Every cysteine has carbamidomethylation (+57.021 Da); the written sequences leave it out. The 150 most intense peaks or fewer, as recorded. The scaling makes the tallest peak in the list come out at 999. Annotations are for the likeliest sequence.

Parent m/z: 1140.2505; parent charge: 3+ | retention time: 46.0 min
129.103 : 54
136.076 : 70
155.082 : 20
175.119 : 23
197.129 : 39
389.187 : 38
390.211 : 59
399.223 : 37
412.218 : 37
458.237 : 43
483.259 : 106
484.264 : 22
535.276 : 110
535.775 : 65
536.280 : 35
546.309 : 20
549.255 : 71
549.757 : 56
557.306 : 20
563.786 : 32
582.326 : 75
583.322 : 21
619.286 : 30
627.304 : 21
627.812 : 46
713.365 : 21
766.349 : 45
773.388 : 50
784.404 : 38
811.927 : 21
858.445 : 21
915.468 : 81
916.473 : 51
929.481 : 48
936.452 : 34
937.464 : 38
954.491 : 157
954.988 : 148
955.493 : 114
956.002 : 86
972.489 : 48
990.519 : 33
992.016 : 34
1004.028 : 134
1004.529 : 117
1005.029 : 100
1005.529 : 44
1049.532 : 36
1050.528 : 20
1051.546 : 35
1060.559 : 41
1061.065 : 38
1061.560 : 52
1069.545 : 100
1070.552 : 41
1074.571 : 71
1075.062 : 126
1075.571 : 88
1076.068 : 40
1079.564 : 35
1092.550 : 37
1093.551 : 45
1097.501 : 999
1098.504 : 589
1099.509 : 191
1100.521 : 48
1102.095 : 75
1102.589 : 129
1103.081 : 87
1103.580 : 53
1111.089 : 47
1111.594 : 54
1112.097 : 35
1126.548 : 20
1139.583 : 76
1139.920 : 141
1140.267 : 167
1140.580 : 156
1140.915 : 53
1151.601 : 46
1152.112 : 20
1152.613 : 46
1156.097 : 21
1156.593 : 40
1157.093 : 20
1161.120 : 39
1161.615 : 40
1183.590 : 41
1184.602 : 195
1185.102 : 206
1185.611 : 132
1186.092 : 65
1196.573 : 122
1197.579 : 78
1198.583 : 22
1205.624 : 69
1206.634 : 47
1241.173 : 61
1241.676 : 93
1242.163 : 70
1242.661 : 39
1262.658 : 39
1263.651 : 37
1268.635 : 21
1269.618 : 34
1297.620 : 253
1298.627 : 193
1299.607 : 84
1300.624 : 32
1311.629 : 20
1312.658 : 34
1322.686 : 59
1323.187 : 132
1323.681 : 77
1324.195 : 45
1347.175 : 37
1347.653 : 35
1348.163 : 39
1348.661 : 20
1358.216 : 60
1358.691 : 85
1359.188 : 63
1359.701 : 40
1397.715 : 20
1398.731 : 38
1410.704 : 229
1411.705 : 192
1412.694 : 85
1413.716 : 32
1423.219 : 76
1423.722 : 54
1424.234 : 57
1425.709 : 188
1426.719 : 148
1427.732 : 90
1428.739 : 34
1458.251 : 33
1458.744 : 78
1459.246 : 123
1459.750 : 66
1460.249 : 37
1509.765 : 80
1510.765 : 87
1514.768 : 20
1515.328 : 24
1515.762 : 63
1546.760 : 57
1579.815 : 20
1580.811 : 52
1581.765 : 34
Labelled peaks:
175.119,y(1) +R
390.211,y(3) +SQ
619.286,y(5) +ND
766.349,y(6) +F
1097.501,y(9) +PAY
549.255,y(9)++
1196.573,y(10) +V
1297.620,y(11) +T
1410.704,y(12) +I
1509.765,y(13) +V
1580.811,y(14) +A
1093.551,y(20)++
1102.589,b(10)-NH3
412.218,PVTN internal
483.259,PVTNA internal
582.326,PVTNAV internal
136.076,immonium Y
484.264,PVTNA internal isotope
549.757,y(9)++ isotope
1098.504,y(9) isotope
1099.509,y(9) 2nd isotope
1100.521,y(9) 3rd isotope
1197.579,y(10) isotope
1198.583,y(10) 2nd isotope
1298.627,y(11) isotope
1411.705,y(12) isotope
1510.765,y(13) isotope
Top hit: TKLKETAEAFLGHPVTNAVITVPAYFNDSQR as its M+1 isotope, probability 0.65 / TKLKETAEAFLGHPVTN[Deamidated]AVITVPAYFNDSQR, probability 0.25
The extra dalton could be deamidation or an isotope peak.
Organism: Homo sapiens
Neutral mass: 3417.730 Da (M+1 peak)

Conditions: Sample from Homo sapiens. Note that fragmentation was by HCD.